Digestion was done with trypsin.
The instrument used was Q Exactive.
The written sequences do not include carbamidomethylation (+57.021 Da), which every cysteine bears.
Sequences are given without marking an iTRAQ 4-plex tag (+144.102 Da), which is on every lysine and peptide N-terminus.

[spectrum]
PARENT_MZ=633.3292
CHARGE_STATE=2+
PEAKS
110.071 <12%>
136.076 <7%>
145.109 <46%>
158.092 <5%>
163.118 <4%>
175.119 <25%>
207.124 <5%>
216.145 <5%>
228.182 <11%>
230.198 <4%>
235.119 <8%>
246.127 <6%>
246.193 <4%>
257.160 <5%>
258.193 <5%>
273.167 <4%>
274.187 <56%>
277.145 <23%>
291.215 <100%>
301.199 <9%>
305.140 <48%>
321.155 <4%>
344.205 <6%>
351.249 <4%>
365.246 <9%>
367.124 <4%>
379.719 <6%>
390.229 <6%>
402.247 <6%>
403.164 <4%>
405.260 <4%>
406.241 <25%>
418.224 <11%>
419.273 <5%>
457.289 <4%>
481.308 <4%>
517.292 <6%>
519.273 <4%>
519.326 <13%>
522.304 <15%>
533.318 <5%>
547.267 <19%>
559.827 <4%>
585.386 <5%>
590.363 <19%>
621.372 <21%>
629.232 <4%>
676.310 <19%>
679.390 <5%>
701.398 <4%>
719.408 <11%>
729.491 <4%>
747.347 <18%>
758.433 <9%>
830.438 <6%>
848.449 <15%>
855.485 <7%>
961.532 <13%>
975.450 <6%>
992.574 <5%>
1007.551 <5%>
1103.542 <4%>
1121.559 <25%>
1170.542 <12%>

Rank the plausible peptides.
CIEEAIDK (fairly high)

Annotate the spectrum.
y(1) = 291.215; y(1)-NH3 = 274.187; b(1) = 305.140; whole tag = 145.109; y(2) = 406.241; a(1) = 277.145; b(4) = 676.310; y(4) = 590.363; b(3) = 547.267; b(5) = 747.347; y(6) = 848.449; y(7) = 961.532; y(3) = 519.326; y(5) = 719.408; b(2) = 418.224; a(2) = 390.229; y(6)-H2O = 830.438; b(7) = 975.450; y(5)-H2O = 701.398; a(3) = 519.273

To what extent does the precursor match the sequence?
Error in ppm: -10.9 (calculated m/z 633.3361).

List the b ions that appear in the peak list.
b1, b2, b3, b4, b5 and b7.